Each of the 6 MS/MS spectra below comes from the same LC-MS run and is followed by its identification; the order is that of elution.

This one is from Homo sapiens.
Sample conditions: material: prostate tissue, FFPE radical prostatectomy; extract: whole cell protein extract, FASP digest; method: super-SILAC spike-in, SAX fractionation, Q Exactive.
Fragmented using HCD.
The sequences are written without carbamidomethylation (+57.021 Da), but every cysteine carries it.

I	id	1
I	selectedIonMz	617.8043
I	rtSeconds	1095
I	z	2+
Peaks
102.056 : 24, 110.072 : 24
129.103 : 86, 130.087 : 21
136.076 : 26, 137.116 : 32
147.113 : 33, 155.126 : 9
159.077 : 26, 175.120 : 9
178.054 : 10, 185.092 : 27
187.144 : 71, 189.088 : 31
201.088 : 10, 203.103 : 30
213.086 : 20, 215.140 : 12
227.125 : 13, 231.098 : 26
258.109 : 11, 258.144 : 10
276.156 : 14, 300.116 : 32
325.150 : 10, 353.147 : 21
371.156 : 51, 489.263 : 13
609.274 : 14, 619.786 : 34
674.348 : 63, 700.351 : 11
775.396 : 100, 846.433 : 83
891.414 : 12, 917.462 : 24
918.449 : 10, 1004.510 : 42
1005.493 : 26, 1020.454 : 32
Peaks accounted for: a1 (102.056); y1-H2O (129.103); y1-NH3 (130.087); y1 (147.113); SA internal (159.077); TS internal (189.088); a2 (203.103); b2-H2O (213.086); b2 (231.098); y2-H2O (258.144); y2 (276.156); b3-H2O (300.116); b4-H2O (371.156); y4 (489.263); y6 (674.348); y7 (775.396); y8 (846.433); y9 (917.462); y10 (1004.510)
Candidate: ETSAATGQNVEK
Confidence: 90%
Runners-up: n/a
Theoretical neutral mass: 1233.5837 Da | Error: +8.4 ppm | From protein: Ras-related protein Rab-27B (RAB27B, O00194) | Order taken from the database: E1-T2, G7-Q8, N9-V10

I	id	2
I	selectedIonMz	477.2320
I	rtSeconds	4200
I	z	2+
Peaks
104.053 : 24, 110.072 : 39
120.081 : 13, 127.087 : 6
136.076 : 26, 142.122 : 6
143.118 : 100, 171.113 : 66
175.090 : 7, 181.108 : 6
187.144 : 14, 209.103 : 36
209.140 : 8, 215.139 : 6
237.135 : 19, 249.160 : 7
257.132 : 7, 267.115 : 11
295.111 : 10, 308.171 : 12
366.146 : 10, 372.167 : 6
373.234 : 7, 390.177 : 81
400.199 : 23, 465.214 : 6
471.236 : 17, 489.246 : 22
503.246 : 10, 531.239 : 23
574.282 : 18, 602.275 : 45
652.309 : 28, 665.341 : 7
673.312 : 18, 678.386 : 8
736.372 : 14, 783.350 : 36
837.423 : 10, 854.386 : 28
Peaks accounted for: imm M (104.053); imm H (110.072); imm Y (136.076); a2 (143.118); b2 (171.113); HA-CO internal (181.108); HA internal (209.103); VH-CO internal (209.140); VH internal (237.135); MY-CO internal (267.115); MY internal (295.111); VHA internal (308.171); AMY internal (366.146); y3-H2O (372.167); y3 (390.177); YVH internal (400.199); b4 (465.214); y4-H2O (471.236); y4 (489.246); MYVH internal (531.239); y5 (652.309); y6 (783.350); y7 (854.386)
Candidate: VAMYVHAY
Confidence: 99%
Runners-up: n/a
Theoretical neutral mass: 952.4477 Da | Error: +1.9 ppm | From protein: Proteasome subunit alpha type-3 (PSMA3, P25788) | Order taken from the database: H6-Y8

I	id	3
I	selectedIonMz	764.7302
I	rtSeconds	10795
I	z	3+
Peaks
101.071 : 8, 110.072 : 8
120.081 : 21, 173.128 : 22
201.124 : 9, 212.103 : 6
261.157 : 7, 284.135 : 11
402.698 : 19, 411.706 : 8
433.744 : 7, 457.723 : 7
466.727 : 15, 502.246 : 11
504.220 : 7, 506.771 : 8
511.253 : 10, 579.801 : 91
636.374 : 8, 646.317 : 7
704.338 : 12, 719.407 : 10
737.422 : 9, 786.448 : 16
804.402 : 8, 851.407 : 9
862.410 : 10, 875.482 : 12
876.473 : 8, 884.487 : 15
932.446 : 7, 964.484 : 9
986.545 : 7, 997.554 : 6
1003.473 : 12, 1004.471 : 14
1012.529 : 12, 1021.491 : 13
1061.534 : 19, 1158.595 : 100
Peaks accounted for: a1 (101.071); imm H (110.072); imm F (120.081); SL-CO internal (173.128); SL internal (201.124); y2 (284.135); y4 (504.220); y10^2 (579.801); b6-H2O (646.317); y6 (704.338); b8-H2O (804.402); y7 (851.407); b9-H2O (932.446); y8 (964.484); b10-H2O (1003.473); b10-NH3 (1004.471); b10 (1021.491); y9 (1061.534); y10 (1158.595)
Candidate: QYASLTGTQALPPLFSLGYHQ
Confidence: 90%
Runners-up: n/a
Theoretical neutral mass: 2291.1586 Da | Error: +4.4 ppm | From protein: Neutral alpha-glucosidase AB (GANAB, Q14697) | Order taken from the database: Q1-A10, S16-L17, G18-Y19, H20-Q21

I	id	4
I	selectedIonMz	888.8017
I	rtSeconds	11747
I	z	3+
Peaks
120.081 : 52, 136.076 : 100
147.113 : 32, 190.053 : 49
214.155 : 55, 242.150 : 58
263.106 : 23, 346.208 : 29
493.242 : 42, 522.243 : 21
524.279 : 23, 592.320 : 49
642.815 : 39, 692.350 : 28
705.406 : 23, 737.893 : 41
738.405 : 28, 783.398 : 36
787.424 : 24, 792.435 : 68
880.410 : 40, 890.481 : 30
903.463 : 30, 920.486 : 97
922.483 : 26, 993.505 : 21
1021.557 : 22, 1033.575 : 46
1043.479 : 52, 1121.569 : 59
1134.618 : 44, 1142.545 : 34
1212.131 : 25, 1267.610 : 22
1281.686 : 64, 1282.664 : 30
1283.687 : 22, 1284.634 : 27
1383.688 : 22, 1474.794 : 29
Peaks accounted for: imm F (120.081); imm Y (136.076); y1 (147.113); a2 (214.155); b2 (242.150); y3 (346.208); y4 (493.242); y5 (592.320); y6 (705.406); y7 (792.435); y8-NH3 (903.463); y8 (920.486); b10 (993.505); y9 (1033.575); b11 (1121.569); y10 (1134.618); y22^2 (1212.131); b12-NH3 (1267.610); y11 (1281.686); b12 (1284.634); b13 (1383.688)
Candidate: QLPPGVSNEAQYVFTIQSIVM(+15.99)AQK
Confidence: 98%
Runners-up: n/a
Theoretical neutral mass: 2663.3629 Da | Error: +7.6 ppm | From protein: AP-3 complex subunit delta-1 (AP3D1, O14617) | Order taken from the database: Q1-L2, P3-A10, A22-Q23

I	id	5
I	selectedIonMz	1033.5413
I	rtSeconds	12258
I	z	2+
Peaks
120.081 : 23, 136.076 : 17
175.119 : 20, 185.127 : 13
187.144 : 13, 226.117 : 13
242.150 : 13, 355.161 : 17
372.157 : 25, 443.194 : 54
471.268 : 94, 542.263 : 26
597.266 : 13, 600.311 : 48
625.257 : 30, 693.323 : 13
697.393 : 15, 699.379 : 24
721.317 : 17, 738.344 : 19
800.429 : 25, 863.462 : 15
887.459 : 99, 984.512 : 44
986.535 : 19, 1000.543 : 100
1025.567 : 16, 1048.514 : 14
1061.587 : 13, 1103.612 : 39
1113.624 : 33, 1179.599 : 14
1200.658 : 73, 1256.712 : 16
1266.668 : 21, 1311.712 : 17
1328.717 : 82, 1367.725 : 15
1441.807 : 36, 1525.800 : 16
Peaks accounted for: imm F (120.081); imm Y (136.076); y1 (175.119); IQ internal (242.150); y4 (471.268); a5 (597.266); y5 (600.311); b5 (625.257); y6 (699.379); b6-NH3 (721.317); b6 (738.344); y7 (800.429); y8 (887.459); y9 (1000.543); b9-H2O (1048.514); y10 (1113.624); b10 (1179.599); y11 (1200.658); y12 (1328.717); y13 (1441.807)
Candidate: YAENFIQSIISTVEPAQR
Confidence: 90%
Runners-up: n/a
Theoretical neutral mass: 2065.0480 Da | Error: +9.7 ppm | From protein: Phosphoglucomutase-1 (PGM1, P36871) | Order taken from the database: Y1-F5, P15-Q17

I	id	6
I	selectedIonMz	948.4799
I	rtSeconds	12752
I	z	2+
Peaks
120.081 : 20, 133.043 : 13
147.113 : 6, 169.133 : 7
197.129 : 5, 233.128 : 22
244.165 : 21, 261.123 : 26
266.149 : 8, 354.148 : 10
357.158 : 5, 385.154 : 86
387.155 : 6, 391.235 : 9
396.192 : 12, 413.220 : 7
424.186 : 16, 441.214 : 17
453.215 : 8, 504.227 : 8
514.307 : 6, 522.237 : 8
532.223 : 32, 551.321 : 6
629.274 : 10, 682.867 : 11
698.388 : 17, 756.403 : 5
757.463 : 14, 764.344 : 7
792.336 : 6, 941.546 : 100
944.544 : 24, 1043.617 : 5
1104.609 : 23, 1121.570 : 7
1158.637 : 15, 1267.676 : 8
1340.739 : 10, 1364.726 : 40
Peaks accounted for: imm F (120.081); imm C(cam) (133.043); y1 (147.113); a2 (197.129); PY-CO internal (233.128); y2 (244.165); PY internal (261.123); a3 (357.158); b3 (385.154); y3 (391.235); PYY internal (424.186); a4 (504.227); b4 (532.223); PSPGVL internal (551.321); b5 (629.274); y12^2 (682.867); y13^2 (756.403); y7 (757.463); a6 (764.344); b6 (792.336); y9 (941.546); y10 (1104.609); y11 (1267.676); y12 (1364.726)
Candidate: (-17.03)-QLCFPYYPSPGVLFPK
Confidence: 99%
Runners-up: n/a
Theoretical neutral mass: 1894.9328 Da | Error: +6.6 ppm | From protein: Heterochromatin protein 1-binding protein 3 (HP1BP3, Q5SSJ5) | Order taken from the database: Q1-C3, P8-S9, P10-L13